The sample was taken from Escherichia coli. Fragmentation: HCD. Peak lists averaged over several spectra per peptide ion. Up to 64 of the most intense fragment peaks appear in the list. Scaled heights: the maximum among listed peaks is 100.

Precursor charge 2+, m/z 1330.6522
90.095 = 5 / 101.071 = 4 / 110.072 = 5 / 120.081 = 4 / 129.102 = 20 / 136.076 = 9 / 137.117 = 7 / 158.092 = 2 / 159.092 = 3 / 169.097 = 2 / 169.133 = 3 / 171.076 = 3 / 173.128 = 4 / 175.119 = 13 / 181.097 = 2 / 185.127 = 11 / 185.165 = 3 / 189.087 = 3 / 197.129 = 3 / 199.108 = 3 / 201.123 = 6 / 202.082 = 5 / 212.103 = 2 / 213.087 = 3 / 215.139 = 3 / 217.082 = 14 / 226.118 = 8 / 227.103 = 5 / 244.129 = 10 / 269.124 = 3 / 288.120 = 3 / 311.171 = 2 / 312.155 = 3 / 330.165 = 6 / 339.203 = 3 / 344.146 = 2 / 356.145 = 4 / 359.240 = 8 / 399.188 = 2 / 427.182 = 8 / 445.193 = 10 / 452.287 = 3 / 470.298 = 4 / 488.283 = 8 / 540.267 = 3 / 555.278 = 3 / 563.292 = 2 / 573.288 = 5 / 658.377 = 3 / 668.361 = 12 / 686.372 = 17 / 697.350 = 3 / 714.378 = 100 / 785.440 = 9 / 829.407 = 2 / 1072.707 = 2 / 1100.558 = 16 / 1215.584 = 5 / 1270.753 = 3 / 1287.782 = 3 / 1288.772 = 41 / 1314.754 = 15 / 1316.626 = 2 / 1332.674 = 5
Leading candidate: TDLDKLVIEM[Oxidation]ET[Acetyl]NGTIDPEEAIR
Reliability: secure, 99%
Elemental formula: C112H186N28O44S
Share of listed intensity explained: 61%
Bonds covered: 12 of 22
Order taken from the database: T1-D2, I8-N13, G14-I16, P18-E19, A21-I22
Fragment ions:
y1-NH3: 158.092
y1: 175.119
internal AI: 185.127
a2: 189.087
internal TI-H2O: 197.129
internal PE-CO: 199.108
internal DP: 213.087
internal TI: 215.139
b2: 217.082
internal PE: 227.103
internal DK: 244.129
b3-H2O: 312.155
b3: 330.165
internal DLD: 344.146
internal PEE: 356.145
y3: 359.240
b4-H2O: 427.182
b4: 445.193
internal LDKL: 470.298
y4: 488.283
internal PEEAI: 540.267
b5-H2O: 555.278
b5: 573.288
a6: 658.377
b6-H2O: 668.361
b6: 686.372
y6-NH3: 697.350
y6: 714.378
b7: 785.440
y7: 829.407
y10: 1100.558